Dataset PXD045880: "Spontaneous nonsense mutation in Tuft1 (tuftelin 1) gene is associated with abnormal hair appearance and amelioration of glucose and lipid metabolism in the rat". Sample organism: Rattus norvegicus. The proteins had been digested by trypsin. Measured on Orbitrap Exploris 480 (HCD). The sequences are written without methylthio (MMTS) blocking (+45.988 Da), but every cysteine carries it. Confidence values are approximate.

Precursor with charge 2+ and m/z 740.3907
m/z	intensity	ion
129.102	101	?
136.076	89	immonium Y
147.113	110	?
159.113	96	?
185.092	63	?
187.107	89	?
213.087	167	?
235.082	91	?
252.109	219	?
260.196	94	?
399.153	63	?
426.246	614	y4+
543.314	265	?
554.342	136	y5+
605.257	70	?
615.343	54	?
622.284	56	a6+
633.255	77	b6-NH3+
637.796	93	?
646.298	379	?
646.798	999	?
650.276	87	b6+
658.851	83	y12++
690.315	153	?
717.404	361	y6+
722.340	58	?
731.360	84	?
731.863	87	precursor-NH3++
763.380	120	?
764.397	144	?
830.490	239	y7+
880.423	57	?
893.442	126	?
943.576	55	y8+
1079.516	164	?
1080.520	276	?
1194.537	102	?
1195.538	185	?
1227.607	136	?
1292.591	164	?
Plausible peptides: {"YSGDNLIYKPPGR": "90%"}
Mods: none | Error: +10.2 ppm | Share of listed intensity explained: 29% | Protein: Endoplasmic reticulum resident protein 44 (Erp44, A6KJF6) | Location: 204-216 | Taxon: Rattus norvegicus | Precursor neutral mass: 1478.767 Da | Residues the ladder does not order: S2-N5, P10-R13